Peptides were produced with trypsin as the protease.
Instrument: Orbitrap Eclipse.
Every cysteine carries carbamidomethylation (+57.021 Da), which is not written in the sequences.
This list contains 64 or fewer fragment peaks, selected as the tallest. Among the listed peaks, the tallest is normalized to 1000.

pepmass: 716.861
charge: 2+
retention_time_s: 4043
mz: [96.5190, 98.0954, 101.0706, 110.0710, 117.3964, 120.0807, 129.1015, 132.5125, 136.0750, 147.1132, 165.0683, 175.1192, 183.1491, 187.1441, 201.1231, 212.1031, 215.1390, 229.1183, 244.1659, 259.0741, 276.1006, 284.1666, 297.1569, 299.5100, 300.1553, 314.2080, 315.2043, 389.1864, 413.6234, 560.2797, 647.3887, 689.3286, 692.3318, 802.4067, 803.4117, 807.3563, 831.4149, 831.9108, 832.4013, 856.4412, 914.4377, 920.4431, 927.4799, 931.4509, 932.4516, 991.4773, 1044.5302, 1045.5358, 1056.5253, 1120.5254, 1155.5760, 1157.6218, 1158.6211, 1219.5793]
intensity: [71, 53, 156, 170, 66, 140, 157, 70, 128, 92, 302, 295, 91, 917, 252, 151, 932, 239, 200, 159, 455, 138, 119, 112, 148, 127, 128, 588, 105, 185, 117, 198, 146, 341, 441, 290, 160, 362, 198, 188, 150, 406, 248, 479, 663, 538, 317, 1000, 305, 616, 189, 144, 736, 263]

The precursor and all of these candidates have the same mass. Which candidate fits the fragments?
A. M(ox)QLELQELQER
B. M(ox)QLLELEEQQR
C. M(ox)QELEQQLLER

Selected: B, M(ox)QLLELEEQQR. Matched b and y ion counts: 6 for A, 9 for B and 3 for C.

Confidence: 99%
Peak identities:
175.1192 y1 +R
560.2797 y4 +EQQ
689.3286 y5 +E
802.4067 y6 +L
931.4509 y7 +E
1044.5302 y8 +L
1157.6218 y9 +L
276.1006 b2 +M(ox)Q
389.1864 b3 +L
212.1031 b2-CH4SO
259.0741 b2-NH3
101.0706 imm Q
Likely co-fragmented peptide: TLVEALDTM(ox)EAPK [z=2] - y1 147.1132, b2 215.1390, y2 244.1659, b3 314.2080, y3 315.2043, y6 692.3318, y7 807.3563, y8 920.4431, y9 991.4773, y10 1120.5254